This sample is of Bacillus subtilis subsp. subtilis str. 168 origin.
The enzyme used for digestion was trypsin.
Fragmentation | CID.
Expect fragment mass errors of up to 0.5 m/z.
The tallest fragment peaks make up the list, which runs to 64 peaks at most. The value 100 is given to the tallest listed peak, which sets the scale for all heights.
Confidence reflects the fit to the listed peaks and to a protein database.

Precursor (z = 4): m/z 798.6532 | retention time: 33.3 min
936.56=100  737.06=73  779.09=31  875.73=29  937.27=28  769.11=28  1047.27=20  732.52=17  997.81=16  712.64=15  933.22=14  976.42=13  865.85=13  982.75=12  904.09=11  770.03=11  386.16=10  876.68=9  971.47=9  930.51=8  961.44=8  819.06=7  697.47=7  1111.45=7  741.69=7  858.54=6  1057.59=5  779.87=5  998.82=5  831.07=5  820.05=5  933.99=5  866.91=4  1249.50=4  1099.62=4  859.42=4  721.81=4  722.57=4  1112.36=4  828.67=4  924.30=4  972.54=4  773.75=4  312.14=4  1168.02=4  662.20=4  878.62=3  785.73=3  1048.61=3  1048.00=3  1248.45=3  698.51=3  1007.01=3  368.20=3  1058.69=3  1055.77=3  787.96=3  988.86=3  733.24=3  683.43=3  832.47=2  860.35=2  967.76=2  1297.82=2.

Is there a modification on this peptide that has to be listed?
No, there is none to report.

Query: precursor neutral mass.
Result 3190.584 Da; calc: (m/z − 1.00728) × 4.

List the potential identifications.
TFHPDMEIKVEDNVLTVARPSDQKEHR
Est. probability: 99%

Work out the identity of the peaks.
{"936.56": "y24³⁺", "779.09": "b13²⁺ or y20³⁺", "875.73": "y15²⁺", "769.11": "y13²⁺", "1047.27": "y18²⁺", "997.81": "y17²⁺", "712.64": "y12²⁺", "933.22": "y16²⁺", "865.85": "y22³⁺", "904.09": "y23³⁺", "386.16": "b3", "971.47": "b8", "930.51": "y24-H2O³⁺ or y24-NH3³⁺", "697.47": "y5", "858.54": "b7", "1099.62": "b9", "859.42": "b7 isotope", "828.67": "b14²⁺", "972.54": "b8 isotope", "312.14": "y2", "1248.45": "b22²⁺", "698.51": "y5 isotope", "368.20": "b3-H2O", "1297.82": "y22²⁺"}

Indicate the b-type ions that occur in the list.
b3, b7, b8, b9, b14 and b22.